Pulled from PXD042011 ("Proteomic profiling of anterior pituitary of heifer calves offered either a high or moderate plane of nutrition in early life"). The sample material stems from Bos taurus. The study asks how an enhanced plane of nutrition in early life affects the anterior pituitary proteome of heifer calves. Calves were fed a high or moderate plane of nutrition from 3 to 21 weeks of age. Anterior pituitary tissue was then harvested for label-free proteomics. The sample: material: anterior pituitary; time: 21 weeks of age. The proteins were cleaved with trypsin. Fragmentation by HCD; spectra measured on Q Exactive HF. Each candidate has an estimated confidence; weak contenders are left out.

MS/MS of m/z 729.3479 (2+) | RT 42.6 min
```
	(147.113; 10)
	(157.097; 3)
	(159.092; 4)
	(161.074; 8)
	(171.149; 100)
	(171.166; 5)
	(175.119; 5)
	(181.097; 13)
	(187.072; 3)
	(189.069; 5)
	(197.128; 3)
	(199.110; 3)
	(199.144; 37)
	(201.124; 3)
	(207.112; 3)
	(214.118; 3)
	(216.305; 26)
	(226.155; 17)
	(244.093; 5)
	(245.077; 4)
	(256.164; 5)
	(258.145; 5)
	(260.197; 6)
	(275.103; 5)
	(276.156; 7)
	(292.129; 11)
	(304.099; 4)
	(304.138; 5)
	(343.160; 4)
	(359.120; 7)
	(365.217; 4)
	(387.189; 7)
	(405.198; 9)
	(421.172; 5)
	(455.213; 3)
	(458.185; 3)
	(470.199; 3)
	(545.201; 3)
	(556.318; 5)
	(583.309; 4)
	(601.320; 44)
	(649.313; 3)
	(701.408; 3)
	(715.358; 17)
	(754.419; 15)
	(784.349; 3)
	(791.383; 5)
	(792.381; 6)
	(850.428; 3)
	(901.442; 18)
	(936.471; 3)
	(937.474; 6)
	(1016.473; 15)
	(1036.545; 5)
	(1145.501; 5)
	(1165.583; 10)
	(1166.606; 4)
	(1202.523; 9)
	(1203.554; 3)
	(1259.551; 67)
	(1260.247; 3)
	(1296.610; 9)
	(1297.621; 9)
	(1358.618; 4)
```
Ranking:
- VVGGEDWNPVEEK 0.99
Molecular formula: C64H96N16O23
Calculated mass: 1456.6834 Da
Intensity explained: 64%
Bonds covered: 11 of 12
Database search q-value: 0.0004
Protein's organism: Bos taurus
Assigned peaks: {"a2": 171.149, "y11": 1259.551, "y5": 601.320, "b2": 199.144, "y7": 901.442, "y6": 715.358, "y8": 1016.473, "y1": 147.113, "y3": 405.198, "y10": 1202.523, "internal GGED": 359.120, "y2": 276.156, "y3-H2O": 387.189, "internal GGE": 244.093, "y2-H2O": 258.145, "y9": 1145.501, "b3": 256.164, "imm. W": 159.092, "y12": 1358.618, "internal VGGE": 343.160, "y5-H2O": 583.309, "internal ED": 245.077, "internal PV": 197.128, "internal VG": 157.097, "internal GE": 187.072, "internal PVEE": 455.213, "internal EDWN": 545.201, "internal VGG": 214.118}